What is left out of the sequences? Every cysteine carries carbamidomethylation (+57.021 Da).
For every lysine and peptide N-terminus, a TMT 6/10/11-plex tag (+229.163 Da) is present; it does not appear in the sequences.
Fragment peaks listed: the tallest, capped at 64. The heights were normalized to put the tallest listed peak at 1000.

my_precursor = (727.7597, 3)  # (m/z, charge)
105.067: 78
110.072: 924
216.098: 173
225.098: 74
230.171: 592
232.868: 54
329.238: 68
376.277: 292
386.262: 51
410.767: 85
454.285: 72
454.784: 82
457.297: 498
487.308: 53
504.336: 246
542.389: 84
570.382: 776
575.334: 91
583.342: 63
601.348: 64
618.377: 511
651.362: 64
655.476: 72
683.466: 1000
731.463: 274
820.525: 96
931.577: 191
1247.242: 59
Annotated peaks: y1 +K (376.277), y2 +Q (504.336), y3 +N (618.377), y4 +L (731.463), y6 +SL (931.577), b1 +V (329.238), b2 +Q (457.297), b3 +L (570.382), b4 +L (683.466), b5 +H (820.525), b5²⁺ (410.767), b6²⁺ +S (454.285), b8²⁺ +QN (575.334), y2-NH3 (487.308), y3-NH3 (601.348), a3 (542.389), a4 (655.476), internal-SQ (216.098), internal-HS (225.098), imm. H (110.072), tag ion (230.171), b6²⁺ M+1 (454.784)
First choice: VQLLHSQNTSLLNQK [uncertain]; alternatively VQLLHSQNTSLINQK [uncertain]
I/L variants: identical fragment masses.
Neutral mass: 2180.257 Da

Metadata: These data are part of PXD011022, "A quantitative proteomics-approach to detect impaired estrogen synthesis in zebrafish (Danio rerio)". The sample under study is from Danio rerio. Recorded for this sample: material: liver; time: 21 days exposure. Digestion enzyme: trypsin. The instrument in this experiment was Q Exactive.